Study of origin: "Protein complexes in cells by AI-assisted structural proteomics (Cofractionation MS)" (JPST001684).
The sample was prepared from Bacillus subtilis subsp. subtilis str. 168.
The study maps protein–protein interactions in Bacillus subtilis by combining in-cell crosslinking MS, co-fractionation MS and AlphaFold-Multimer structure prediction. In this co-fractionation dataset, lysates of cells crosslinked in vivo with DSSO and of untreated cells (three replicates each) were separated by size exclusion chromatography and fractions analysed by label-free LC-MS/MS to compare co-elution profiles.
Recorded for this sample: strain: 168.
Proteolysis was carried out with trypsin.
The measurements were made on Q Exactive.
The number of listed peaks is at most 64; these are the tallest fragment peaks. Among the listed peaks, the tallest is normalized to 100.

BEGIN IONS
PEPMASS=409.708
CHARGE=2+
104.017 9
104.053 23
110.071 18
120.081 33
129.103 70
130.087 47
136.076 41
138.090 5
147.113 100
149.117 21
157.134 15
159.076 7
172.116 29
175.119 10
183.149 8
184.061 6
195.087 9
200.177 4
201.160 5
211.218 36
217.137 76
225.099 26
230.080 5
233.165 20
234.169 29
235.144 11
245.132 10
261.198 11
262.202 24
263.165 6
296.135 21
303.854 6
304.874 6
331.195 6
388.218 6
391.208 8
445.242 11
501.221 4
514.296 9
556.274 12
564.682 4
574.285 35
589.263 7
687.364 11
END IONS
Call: MIEGGPSK
How sure: high, 99%
Mods: none
Explained intensity: 47%
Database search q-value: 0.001
Species: Bacillus subtilis
Observed mass: 817.401 Da
Assigned peaks:
* 147.11 = y1
* 217.14 = a2
* 129.10 = y1-H2O
* 130.09 = y1-NH3
* 574.29 = y6
* 104.05 = imm(M)
* 556.27 = y6-H2O
* 445.24 = y5
* 687.36 = y7
* 245.13 = b2
* 331.20 = y3
* 388.22 = y4